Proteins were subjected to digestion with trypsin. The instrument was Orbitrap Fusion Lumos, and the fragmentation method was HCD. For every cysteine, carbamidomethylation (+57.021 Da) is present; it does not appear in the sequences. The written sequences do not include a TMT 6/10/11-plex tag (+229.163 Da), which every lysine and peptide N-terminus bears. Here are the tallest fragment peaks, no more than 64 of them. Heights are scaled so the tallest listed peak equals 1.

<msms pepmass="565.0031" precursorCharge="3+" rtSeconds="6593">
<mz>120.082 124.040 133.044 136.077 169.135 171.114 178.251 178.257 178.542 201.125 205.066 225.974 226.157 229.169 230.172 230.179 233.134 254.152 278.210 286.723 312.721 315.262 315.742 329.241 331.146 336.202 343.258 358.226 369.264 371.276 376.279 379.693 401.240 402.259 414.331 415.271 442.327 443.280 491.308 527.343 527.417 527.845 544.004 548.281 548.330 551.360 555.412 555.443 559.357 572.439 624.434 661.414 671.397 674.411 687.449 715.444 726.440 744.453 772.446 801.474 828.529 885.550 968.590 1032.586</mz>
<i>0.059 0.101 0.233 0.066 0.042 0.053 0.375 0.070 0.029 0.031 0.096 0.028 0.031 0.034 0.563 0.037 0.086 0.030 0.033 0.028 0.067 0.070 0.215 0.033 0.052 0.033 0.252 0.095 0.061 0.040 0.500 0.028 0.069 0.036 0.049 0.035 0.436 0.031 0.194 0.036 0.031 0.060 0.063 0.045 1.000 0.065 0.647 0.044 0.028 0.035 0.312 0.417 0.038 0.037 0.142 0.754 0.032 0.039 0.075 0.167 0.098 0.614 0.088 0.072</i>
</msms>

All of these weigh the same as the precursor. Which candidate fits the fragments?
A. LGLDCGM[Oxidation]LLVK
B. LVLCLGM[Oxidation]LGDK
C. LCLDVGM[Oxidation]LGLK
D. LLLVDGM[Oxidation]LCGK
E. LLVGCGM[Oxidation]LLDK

LVLCLGM[Oxidation]LGDK, choice B. A count of matched b and y ions gives 2 for A, 11 for B, 2 for C, 2 for D and 5 for E.

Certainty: near certain, 99%
Labelled peaks: 376.279 (y1) | 491.308 (y2) | 548.330 (y3) | 661.414 (y4) | 343.258 (b1) | 442.327 (b2) | 555.412 (b3) | 715.444 (b4) | 828.529 (b5) | 885.550 (b6) | 1032.586 (b7) | 744.453 (y5-CH4SO) | 801.474 (y6-CH4SO) | 968.590 (b7-CH4SO) | 315.262 (a1) | 414.331 (a2) | 527.417 (a3) | 687.449 (a4) | 171.114 (internal LG) | 205.066 (internal GM[Oxidation]) | 331.146 (internal CLG) | 133.044 (C(cam) immonium) | 230.172 (tag ion)